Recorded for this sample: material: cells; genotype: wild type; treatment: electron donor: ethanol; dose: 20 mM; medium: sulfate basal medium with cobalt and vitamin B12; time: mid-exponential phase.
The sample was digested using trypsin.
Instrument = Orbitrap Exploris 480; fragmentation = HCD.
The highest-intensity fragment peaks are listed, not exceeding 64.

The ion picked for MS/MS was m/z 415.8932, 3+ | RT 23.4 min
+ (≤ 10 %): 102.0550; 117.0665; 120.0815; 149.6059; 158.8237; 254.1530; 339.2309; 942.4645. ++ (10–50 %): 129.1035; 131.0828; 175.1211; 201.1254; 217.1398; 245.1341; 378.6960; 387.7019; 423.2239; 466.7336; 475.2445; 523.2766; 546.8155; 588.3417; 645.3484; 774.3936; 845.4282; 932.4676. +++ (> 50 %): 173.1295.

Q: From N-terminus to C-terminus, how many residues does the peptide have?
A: Its length is 11 residues.

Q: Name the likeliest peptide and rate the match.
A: SLLSAEGLYHR (prob. 99%)

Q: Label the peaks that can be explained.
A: 173.1295 (a2), 645.3484 (y5), 774.3936 (y6), 201.1254 (b2), 932.4676 (y8), 475.2445 (y3), 175.1211 (y1), 466.7336 (y8(2+)), 378.6960 (y6-H2O(2+)), 845.4282 (y7), 523.2766 (y9(2+)), 423.2239 (y7(2+)), 387.7019 (y6(2+)), 102.0550 (immonium E)

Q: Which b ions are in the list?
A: b2.